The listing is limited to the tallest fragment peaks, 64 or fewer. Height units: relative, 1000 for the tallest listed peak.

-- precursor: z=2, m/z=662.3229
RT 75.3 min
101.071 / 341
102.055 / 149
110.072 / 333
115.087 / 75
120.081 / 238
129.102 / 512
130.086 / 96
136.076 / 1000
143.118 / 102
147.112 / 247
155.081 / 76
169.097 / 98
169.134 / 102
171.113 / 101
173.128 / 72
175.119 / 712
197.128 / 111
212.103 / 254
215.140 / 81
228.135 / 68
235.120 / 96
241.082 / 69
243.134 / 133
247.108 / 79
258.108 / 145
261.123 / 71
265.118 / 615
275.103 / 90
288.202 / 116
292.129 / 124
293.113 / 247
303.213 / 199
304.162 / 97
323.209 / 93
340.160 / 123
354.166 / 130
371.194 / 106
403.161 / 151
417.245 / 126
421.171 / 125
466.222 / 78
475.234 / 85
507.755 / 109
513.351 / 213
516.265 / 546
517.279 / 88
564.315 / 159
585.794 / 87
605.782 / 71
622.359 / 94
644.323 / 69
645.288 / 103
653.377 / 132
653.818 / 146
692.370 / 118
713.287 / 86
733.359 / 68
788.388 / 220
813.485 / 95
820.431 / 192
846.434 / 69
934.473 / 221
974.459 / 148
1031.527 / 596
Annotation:
m/z 175.119: y1 +R
m/z 304.162: y2 +E
m/z 417.245: y3 +L
m/z 564.315: y4 +F
m/z 692.370: y5 +Q
m/z 820.431: y6 +Q
m/z 934.473: y7 +N
m/z 1031.527: y8 +P
m/z 516.265: y8^2
m/z 293.113: b2 +YE
m/z 507.755: y8-NH3^2
m/z 275.103: b2-H2O
m/z 265.118: a2
m/z 212.103: int PN
m/z 215.140: int LE-CO
m/z 243.134: int LE
m/z 340.160: int PNQ
m/z 517.279: int QQFL
m/z 101.071: imm Q
m/z 102.055: imm E
m/z 120.081: imm F
m/z 136.076: imm Y
Top candidate: YEPNQQFLER
Posterior probability: 0.99
Monoisotopic mass: 1322.6255 Da; Mass error: +4.3 ppm; Share of listed intensity explained: 54%; Bond coverage: 8 of 9; Protein's organism: Homo sapiens; Stretches of unproven order: Y1-E2

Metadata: The study covers Homo sapiens and Mus musculus. The protein sample was treated with trypsin for digestion. Analysis was carried out on Q Exactive.